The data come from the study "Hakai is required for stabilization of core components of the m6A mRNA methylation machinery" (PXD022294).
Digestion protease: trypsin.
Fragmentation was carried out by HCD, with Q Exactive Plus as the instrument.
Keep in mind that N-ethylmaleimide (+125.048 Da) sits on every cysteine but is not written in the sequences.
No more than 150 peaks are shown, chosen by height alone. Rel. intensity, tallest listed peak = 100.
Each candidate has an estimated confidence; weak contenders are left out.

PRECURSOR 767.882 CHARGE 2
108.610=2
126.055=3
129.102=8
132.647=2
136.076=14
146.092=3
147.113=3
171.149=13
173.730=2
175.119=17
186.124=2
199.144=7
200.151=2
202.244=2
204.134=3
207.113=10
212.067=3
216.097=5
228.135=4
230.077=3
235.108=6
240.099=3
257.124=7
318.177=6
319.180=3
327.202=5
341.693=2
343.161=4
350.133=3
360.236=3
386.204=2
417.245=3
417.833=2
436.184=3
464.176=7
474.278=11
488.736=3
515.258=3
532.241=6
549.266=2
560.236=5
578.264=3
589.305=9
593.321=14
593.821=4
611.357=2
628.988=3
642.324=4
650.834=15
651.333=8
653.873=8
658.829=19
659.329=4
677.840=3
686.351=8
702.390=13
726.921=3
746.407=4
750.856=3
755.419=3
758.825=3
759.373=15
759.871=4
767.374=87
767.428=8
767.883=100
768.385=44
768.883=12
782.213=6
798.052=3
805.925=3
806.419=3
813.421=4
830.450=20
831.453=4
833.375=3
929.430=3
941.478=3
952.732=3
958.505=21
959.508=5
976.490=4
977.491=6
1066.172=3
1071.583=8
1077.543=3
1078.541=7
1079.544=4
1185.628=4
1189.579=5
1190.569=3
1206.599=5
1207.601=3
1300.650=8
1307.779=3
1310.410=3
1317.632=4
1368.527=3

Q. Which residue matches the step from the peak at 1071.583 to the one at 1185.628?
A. Observed difference: 114.045. Matching residue: asparagine (N). Residue mass: 114.043.

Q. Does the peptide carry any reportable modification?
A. None to report.

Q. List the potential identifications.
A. YADNLQQLDNGKR (0.99)

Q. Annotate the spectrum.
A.
imm Y: 136.076
y1: 175.119
internal-GK: 186.124
a2: 207.113
internal-NL: 228.135
internal-DN: 230.077
b2: 235.108
internal-QQ: 257.124
internal-DNL: 343.161
b3: 350.133
y3: 360.236
a4: 436.184
b4: 464.176
y4: 474.278
b5-NH3: 560.236
y5: 589.305
y10^2: 593.321
y10^2 13C: 593.821
y11-NH3^2: 642.324
y11^2: 650.834
y11^2 13C: 651.333
y12-NH3^2: 677.840
y12^2: 686.351
y6: 702.390
prec-NH3^2: 759.373
prec-NH3^2 13C: 759.871
prec^2: 767.883
prec^2 13C: 768.385
prec^2 13C2: 768.883
y7-NH3: 813.421
y7: 830.450
y7 13C: 831.453
b7: 833.375
b8-NH3: 929.430
y8-NH3: 941.478
y8: 958.505
y8 13C: 959.508
y9: 1071.583
y10: 1185.628
y11: 1300.650

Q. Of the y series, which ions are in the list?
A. y1, y3, y4, y5, y6, y7, y8, y9, y10, y11 and y12.

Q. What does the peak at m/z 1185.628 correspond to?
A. The ion y10 accounts for m/z 1185.628: the last 10 residues (NLQQLDNGKR), charge 1+.

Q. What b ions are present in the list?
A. b2, b3, b4 and b7.

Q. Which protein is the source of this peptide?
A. Ubiquitin carboxyl-terminal hydrolase (Usp5, Q9VZU7), residues 184 to 196.